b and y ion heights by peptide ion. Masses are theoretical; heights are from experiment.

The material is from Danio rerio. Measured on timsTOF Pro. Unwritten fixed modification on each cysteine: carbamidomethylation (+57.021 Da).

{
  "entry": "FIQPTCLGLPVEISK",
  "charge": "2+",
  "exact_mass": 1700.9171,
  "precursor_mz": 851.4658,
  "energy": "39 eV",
  "mz": [234.145,261.160,347.229,389.218,476.271,486.271,575.340,587.319,672.393,747.349,785.477,842.498,860.433,917.455,955.582,1030.539,1115.613,1216.661,1226.660,1313.713,1355.703],
  "intensity": [5,34,29,100,15,8,4,4,93,4,4,35,10,12,4,10,6,4,7,6,4],
  "assignment": ["y2","b2","y3","b3","y4","b4","y5","b5","y6","b6","y7","y8","b7","b8","y9","b9","y10","y11","b11","y12","b12"]
}

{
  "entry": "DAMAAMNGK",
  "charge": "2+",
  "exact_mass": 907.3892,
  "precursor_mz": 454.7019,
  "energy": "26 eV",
  "mz": [318.112,318.177,389.149,449.218,460.186,520.255,591.292,722.332,793.370],
  "intensity": [6,16,3,31,4,38,100,23,4],
  "assignment": ["b3","y3","b4","y4","b5","y5","y6","y7","y8"]
}

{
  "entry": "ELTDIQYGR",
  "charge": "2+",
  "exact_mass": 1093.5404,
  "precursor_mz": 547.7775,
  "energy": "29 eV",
  "mz": [395.204,523.262,636.346,751.373,852.421,965.505],
  "intensity": [62,44,100,53,38,27],
  "assignment": ["y3","y4","y5","y6","y7","y8"]
}

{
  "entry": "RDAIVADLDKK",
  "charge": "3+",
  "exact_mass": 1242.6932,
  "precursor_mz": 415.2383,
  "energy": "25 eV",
  "mz": [272.135,275.208,309.676,343.172,390.235,456.257,503.319,555.325,618.346,626.362,689.383,741.389,788.451,854.473],
  "intensity": [10,40,79,82,12,46,45,31,100,42,84,13,11,24],
  "assignment": ["b2","y2","y5^2","b3","y3","b4","y4","b5","y5","b6","y6","b7","y7","b8"]
}

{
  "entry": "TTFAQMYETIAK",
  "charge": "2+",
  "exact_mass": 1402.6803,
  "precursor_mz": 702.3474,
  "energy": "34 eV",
  "mz": [203.103,218.150,331.234,350.171,421.208,432.282,549.267,561.324,680.307,724.388,843.371,855.428,983.487,1054.524,1201.592],
  "intensity": [18,4,51,77,37,60,4,21,4,100,4,4,18,15,16],
  "assignment": ["b2","y2","y3","b3","b4","y4","b5","y5","b6","y6","b7","y7","y8","y9","y10"]
}

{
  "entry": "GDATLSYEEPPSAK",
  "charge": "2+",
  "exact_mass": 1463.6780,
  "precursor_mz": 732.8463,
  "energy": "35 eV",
  "mz": [244.093,305.182,345.140,402.235,458.225,499.287,545.257,628.330,708.320,757.373,837.362,920.436,1007.468,1120.552,1160.511,1221.600],
  "intensity": [14,14,45,24,43,100,16,52,16,21,7,39,42,19,9,8],
  "assignment": ["b3","y3","b4","y4","b5","y5","b6","y6","b7","y7","b8","y8","y9","y10","b11","y11"]
}

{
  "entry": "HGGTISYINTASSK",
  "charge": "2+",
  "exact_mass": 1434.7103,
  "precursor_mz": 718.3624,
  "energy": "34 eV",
  "mz": [234.145,252.109,321.177,353.157,392.214,466.241,493.262,553.273,607.305,716.336,720.389,829.420,883.452,943.463,970.484,1044.511,1083.568,1115.548,1184.616,1202.580,1241.637,1298.659],
  "intensity": [9,9,50,66,58,100,42,39,62,20,18,52,44,21,51,30,48,22,13,26,36,9],
  "assignment": ["y2","b3","y3","b4","y4","b5","y5","b6","y6","b7","y7","b8","y8","b9","y9","b10","y10","b11","y11","b12","y12","y13"]
}

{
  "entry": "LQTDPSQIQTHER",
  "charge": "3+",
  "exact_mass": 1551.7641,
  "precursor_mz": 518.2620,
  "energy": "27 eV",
  "mz": [175.119,242.150,304.162,343.198,392.209,441.220,456.238,458.225,499.754,542.268,548.281,555.277,605.794,656.318,670.327,770.368,783.411,911.469,998.501,1095.554,1210.581],
  "intensity": [41,32,38,13,34,28,33,25,62,45,100,6,29,62,77,7,18,29,24,8,65],
  "assignment": ["y1","b2","y2","b3","y6^2","y3","y7^2","b4","y8^2","y4","y9^2","b5","y10^2","y11^2","y5","b7","y6","y7","y8","y9","y10"]
}

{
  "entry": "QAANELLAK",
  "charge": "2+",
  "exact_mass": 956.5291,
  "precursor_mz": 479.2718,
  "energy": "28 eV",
  "mz": [200.103,218.150,271.140,331.234,444.318,514.226,573.361,687.404,758.441,811.431,829.478],
  "intensity": [20,69,51,29,100,15,22,94,60,37,10],
  "assignment": ["b2","y2","b3","y3","y4","b5","y5","y6","y7","b8","y8"]
}

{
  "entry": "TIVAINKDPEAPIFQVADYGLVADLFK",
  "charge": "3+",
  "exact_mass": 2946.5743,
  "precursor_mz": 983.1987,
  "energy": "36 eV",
  "mz": [314.207,385.245,498.329,522.292,541.298,576.817,593.329,612.372,625.343,655.853,681.885,692.398,719.882,740.466,755.419,793.417,805.482,819.448,855.493,862.503,868.983,898.485,904.501,934.004,962.015,1025.567,1043.546,1047.051,1081.589,1140.594,1152.626,1178.133,1211.631,1213.652,1310.699,1362.763,1509.831,1585.826],
  "intensity": [10,9,30,33,39,29,27,9,72,33,100,11,66,32,31,77,9,9,9,45,49,48,33,61,9,33,29,54,9,9,31,10,51,59,14,9,10,9],
  "assignment": ["b3","b4","b5","y4","b10^2","b11^2","y5","b6","b12^2","y12^2","b13^2","y6","y13^2","b7","b14^2","y14^2","y7","b15^2","b8","y8","b16^2","y16^2","b17^2","y17^2","b18^2","y9","b19^2","y19^2","b10","y10","b11","b22^2","y11","b23^2","y12","b13","b14","y14"]
}

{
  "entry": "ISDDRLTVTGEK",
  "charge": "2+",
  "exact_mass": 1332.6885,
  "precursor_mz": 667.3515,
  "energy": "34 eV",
  "mz": [276.155,333.177,431.177,434.225,533.293,587.278,634.341,700.362,747.425,801.410,900.479,903.526,1001.526,1018.553,1058.548,1133.580,1187.590,1220.612],
  "intensity": [58,33,43,100,25,39,12,8,31,25,35,9,18,18,9,8,15,11],
  "assignment": ["y2","y3","b4","y4","y5","b5","y6","b6","y7","b7","b8","y8","b9","y9","b10","y10","b11","y11"]
}

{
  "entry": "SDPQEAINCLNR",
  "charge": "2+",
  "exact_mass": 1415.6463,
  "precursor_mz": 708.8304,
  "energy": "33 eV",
  "mz": [289.162,300.119,402.246,428.178,557.220,562.277,628.257,676.320,741.341,789.404,855.384,860.441,989.483,1117.542],
  "intensity": [39,31,76,42,73,34,100,50,41,42,24,51,30,23],
  "assignment": ["y2","b3","y3","b4","b5","y4","b6","y5","b7","y6","b8","y7","y8","y9"]
}

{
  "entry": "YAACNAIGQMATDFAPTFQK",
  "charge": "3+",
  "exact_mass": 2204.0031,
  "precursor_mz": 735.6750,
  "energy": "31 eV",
  "mz": [422.240,527.764,580.218,620.340,651.255,691.377,764.340,838.446,949.420,950.440,953.473,1054.520,1080.460,1125.557],
  "intensity": [26,100,51,78,62,12,79,17,19,36,12,12,12,36],
  "assignment": ["y3","y9^2","b5","y5","b6","y6","b7","y7","b9","y17^2","y8","y9","b10","y10"]
}